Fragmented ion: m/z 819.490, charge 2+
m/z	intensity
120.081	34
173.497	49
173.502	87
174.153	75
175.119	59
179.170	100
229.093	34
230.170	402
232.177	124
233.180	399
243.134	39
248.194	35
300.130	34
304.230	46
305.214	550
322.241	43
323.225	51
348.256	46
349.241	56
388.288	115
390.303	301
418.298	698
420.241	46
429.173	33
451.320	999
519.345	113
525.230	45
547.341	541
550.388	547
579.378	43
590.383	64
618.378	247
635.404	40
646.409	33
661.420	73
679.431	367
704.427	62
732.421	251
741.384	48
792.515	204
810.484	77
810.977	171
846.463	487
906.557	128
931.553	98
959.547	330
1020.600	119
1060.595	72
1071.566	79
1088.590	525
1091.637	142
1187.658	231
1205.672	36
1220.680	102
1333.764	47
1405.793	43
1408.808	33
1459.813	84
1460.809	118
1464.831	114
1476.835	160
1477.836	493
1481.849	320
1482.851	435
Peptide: [TMTpro]-LEANNLEVK[TMTpro] [99%]
PTMs: a TMTpro tag on the N-terminus and a TMTpro tag on K9 | Chemical formula: C60[13C]14H126N14[15N]4O22 | Monoisotopic mass: 1636.9645 Da | Source protein: Early endosome antigen 1 (Eea1, A0A8I6AIN6) | Position in protein: 882-890 | Species: Rattus norvegicus
Fragment assignments:
y_1+ 451.320
b_1+ 418.298
tag ion 305.214
y_2+ 550.388
b_2+ 547.341
b_7+ 1088.590
b_5+ 846.463
y_3+ 679.431
b_6+ 959.547
a_1+ 390.303
b_4+ 732.421
b_3+ 618.378
b_8+ 1187.658
y_4+ 792.515
parent-NH3++ 810.977
y_7+ 1091.637
y_5+ 906.557
y_6+ 1020.600
a_2+ 519.345
y_8+ 1220.680
a_6+ 931.553
b_7-NH3+ 1071.566
parent-H2O++ 810.484
y_3-H2O+ 661.420
a_7+ 1060.595
a_3+ 590.383
a_4+ 704.427
internal LE 243.134
internal NN 229.093
internal ANN 300.130
internal EANN 429.173

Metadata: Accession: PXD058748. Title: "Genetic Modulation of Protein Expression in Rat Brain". Taxonomy: Rattus norvegicus. Sample details: material: whole brain. Proteolysis: trypsin. Instrument and fragmentation method: Orbitrap Fusion, HCD.